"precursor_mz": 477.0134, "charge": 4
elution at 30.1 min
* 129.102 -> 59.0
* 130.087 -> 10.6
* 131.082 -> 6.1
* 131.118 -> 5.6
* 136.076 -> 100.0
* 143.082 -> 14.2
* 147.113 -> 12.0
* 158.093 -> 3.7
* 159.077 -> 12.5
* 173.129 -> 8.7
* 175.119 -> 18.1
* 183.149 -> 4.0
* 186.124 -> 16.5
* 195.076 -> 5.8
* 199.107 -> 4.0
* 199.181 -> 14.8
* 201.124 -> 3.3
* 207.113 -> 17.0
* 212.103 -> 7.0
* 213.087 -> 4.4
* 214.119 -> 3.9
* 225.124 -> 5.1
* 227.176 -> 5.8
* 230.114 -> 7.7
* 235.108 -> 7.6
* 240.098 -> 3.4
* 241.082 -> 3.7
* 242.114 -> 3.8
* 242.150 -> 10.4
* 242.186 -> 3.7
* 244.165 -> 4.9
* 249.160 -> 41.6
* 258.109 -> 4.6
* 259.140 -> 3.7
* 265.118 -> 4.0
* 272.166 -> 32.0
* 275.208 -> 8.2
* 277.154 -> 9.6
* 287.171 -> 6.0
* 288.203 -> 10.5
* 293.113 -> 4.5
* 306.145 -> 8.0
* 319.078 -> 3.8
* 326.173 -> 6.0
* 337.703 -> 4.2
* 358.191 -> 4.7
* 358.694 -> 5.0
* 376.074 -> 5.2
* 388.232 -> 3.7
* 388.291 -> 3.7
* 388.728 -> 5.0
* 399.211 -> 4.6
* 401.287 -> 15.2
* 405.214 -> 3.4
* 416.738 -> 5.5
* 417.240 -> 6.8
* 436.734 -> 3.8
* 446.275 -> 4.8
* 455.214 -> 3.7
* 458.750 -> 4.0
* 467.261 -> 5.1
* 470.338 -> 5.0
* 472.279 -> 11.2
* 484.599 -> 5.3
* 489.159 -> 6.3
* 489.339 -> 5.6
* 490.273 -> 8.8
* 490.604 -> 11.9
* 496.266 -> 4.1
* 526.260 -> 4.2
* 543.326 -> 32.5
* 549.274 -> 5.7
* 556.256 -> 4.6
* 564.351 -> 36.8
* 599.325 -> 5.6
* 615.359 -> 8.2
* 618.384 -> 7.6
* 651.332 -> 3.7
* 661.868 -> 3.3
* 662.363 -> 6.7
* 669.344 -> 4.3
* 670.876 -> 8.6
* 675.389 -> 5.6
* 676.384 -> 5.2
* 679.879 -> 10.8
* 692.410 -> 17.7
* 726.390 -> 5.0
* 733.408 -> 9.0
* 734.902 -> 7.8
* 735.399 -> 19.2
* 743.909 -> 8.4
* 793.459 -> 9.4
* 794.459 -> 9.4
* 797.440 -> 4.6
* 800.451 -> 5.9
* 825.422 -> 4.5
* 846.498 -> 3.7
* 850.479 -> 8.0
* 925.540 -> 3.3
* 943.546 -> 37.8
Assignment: AAYLQETGKPLDETLKK 99%
Formula: C85H141N21O28; Calculated mass: 1904.0255 Da; Bond coverage: 13 of 16; Protein match: Annexin A1 (ANXA1, P04083); Precursor neutral mass: 1904.024 Da; Residues the ladder does not order: T7-K9
Interpreted peaks:
136.076	immonium Y
129.102	y1-H2O
943.546	y8
735.399	y13-NH3++
143.082	b2
147.113	y1
472.279	y8++
679.879	y12++
130.087	y1-NH3
733.408	y6
670.876	y12-H2O++
743.909	y13++
275.208	y2
615.359	y11++
306.145	b3
734.902	y13-H2O++
618.384	y5
287.171	TGK internal
326.173	PLD internal
800.451	y14++
489.339	y4
358.694	y6-NH3++
669.344	PLDETL internal
388.291	y3
455.214	PLDE internal
846.498	y7
405.214	YLQ internal
925.540	y8-H2O

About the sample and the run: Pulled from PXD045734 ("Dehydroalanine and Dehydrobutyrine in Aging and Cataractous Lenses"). Organism: Homo sapiens. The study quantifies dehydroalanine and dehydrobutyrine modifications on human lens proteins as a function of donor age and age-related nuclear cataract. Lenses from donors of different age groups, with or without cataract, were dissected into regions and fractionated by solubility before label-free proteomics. The protease used was trypsin. Measured on Q Exactive (HCD).